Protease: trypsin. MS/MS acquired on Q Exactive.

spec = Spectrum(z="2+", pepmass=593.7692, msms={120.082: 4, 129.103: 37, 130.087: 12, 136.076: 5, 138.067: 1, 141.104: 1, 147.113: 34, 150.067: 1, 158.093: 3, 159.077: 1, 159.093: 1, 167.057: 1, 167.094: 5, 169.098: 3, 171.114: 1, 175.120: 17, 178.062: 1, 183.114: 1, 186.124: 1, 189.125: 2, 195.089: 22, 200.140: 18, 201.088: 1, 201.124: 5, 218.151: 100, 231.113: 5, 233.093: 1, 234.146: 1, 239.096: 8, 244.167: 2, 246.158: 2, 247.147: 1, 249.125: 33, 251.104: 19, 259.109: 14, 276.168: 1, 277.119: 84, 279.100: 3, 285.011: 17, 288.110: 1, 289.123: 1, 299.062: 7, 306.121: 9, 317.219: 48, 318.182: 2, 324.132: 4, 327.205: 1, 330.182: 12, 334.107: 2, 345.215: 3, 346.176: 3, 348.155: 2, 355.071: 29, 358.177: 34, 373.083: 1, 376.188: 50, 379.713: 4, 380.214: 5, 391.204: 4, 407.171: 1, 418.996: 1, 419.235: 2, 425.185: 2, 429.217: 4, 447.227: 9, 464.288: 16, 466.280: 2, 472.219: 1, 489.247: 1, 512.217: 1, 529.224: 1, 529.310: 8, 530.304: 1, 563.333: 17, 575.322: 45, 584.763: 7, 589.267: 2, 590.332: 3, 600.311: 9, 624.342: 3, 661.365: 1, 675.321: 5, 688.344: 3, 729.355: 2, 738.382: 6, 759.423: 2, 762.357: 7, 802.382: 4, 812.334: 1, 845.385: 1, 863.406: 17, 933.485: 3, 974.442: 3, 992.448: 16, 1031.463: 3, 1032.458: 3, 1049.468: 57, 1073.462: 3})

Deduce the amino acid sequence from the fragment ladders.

The precursor has m/z 593.7692 and charge 2+, which gives a neutral mass of 1185.524 Da.

y fragments, read from the C-terminus, starting with one water and one proton (19.018):
y1 175.120: +156.102 = R
y(n) 489.247: +314.127 = maybe Q + W; order not shown
y(n) 675.321: +186.074 = W
y(n) 762.357: +87.036 = S
y(n) 863.406: +101.049 = T
y(n) 992.448: +129.042 = E
y(n) 1049.468: +57.020 = G
Going from the last y ion to the whole peptide (MH+): 137.06 = H

b ions in order from the N-terminus, measured from a proton (1.007):
b2 195.089: +194.082 = maybe G + H; order not shown
b3 324.132: +129.043 = E
b4 425.185: +101.053 = T
b5 512.217: +87.032 = S
b7 812.334: +300.117 = maybe H + Y, or N + W; order not shown
MH+ less water exceeds the last b ion by 356.19, corresponding to a gap, left open

Given the precursor mass, the b ion at 812.334 and the y ion at 489.247 break bonds that are 114.04 apart: N
Given the precursor mass, the b ion at 812.334 and the y ion at 175.120 break bonds that are 200.08 apart: maybe A + E; order not shown

So far the sequence reads HGETSWN{200.08}R, with masses in place of the unread parts.

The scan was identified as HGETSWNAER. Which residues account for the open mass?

Gap 200.08 -> AE (200.080)
Peptide mass: 1185.516 Da (calculated).

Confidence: firm
Identified fragments: y1-NH3 = 158.093, imm. W = 159.093, a2 = 167.094, y1 = 175.120, b2 = 195.089, b3-H2O = 306.121, b3 = 324.132, y3-NH3 = 358.177, b4-H2O = 407.171, b4 = 425.185, y4-NH3 = 472.219, y4 = 489.247, b5 = 512.217, prec-H2O++ = 584.763, y5 = 675.321, y6 = 762.357, b7 = 812.334, y7-H2O = 845.385, y7 = 863.406, y8-H2O = 974.442, y8 = 992.448, y9-H2O = 1031.463, y9-H2O isotope = 1032.458, y9 = 1049.468